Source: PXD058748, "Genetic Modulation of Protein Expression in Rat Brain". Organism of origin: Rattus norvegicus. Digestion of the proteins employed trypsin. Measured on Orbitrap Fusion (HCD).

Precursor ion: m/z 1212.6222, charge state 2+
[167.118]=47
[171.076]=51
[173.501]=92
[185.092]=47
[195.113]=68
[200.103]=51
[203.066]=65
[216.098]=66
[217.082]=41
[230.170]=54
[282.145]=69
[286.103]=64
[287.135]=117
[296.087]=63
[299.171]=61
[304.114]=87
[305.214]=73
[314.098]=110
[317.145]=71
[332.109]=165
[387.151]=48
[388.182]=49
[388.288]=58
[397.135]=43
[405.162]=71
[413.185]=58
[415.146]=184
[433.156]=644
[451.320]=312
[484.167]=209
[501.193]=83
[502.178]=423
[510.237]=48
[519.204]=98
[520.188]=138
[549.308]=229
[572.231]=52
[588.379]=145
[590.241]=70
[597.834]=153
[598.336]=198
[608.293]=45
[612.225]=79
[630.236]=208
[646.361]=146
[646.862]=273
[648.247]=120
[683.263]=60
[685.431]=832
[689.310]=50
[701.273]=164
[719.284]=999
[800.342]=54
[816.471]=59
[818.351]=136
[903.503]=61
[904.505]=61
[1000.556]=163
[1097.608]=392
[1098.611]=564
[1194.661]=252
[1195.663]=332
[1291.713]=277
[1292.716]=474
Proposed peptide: [+42.0106]-SSDTSQAVITTPPPPSMPHK[+304.2071]
Estimated confidence: very high, 99%
Lower-ranked matches: none
Modifications: acetylation on the N-terminus and a TMTpro tag on K20
Monoisotopic mass: 2423.2327 Da
Bond coverage: 16 of 19
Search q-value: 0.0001
Protein: Gamma-adducin (Add3, Q62847)
Protein positions: 2-21
Protein's organism: Rattus norvegicus
Annotated peaks:
y1 451.320
y2 588.379
y3 685.431
y4 816.471
y5 903.503
y6 1000.556
y7 1097.608
y8 1194.661
y9 1291.713
b2 217.082
b3 332.109
b4 433.156
b5 520.188
b6 648.247
b7 719.284
b8 818.351
b3-H2O 314.098
b4-H2O 415.146
b5-H2O 502.178
b6-H2O 630.236
b7-H2O 701.273
b8-H2O 800.342
a3 304.114
a4 405.162
PP-CO internal 167.118
PS internal 185.092
PP internal 195.113
QA internal 200.103
SD internal 203.066
SQ internal 216.098
PPS internal 282.145
SQA internal 287.135
QAV internal 299.171
TSQ internal 317.145
TSQA internal 388.182
PPSM internal 413.185
PPPSM internal 510.237
cleaved tag 305.214
y5 13C 904.505
y8 13C 1195.663